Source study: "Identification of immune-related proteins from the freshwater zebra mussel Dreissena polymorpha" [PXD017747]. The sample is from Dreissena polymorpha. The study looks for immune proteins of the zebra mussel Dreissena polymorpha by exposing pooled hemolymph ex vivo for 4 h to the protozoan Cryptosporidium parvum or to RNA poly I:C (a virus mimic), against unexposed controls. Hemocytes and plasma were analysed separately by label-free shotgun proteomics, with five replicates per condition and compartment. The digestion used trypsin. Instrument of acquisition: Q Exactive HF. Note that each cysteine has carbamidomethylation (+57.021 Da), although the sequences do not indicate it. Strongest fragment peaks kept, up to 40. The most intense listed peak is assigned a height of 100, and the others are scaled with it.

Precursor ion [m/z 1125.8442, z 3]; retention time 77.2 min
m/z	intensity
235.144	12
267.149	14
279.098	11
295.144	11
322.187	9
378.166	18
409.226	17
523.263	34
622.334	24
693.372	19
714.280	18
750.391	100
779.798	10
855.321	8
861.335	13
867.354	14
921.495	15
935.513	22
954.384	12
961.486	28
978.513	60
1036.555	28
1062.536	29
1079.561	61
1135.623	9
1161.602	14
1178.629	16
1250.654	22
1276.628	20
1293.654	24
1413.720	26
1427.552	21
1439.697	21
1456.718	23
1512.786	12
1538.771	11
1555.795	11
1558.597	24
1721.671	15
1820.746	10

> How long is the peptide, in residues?
Residues: 29.

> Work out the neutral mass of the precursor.
3374.511 Da, the result of (m/z minus 1.00728) times 3.

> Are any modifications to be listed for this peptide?
Modified: yes (carbamylation on K22).

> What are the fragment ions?
y2 +FR = 322.187; y3 +S = 409.226; y4 +N = 523.263; y5 +V = 622.334; y6 +A = 693.372; y7 +G = 750.391; y8 +K[+43.0058] = 921.495; y9 +G = 978.513; y10 +T = 1079.561; y11 +V = 1178.629; y12 +D = 1293.654; y13 +Y = 1456.718; y14 +V = 1555.795; b2 +FF = 295.144; b7 = 867.354; b8 +S = 954.384; b12 = 1427.552; b12++ = 714.280; b13 +M = 1558.597; b13++ = 779.798; b14 +Y = 1721.671; b14++ = 861.335; b15 +V = 1820.746; y9-NH3 = 961.486; y10-NH3 = 1062.536; y11-NH3 = 1161.602; y12-NH3 = 1276.628; y13-NH3 = 1439.697; y14-NH3 = 1538.771; a2 = 267.149; internal YD = 279.098; internal VYD = 378.166

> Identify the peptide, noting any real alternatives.
FFNEAEESKDDDMYVVYDVTGK[+43.0058]GAVNSFR
Est. probability: 90%
Alternative assignments: nothing close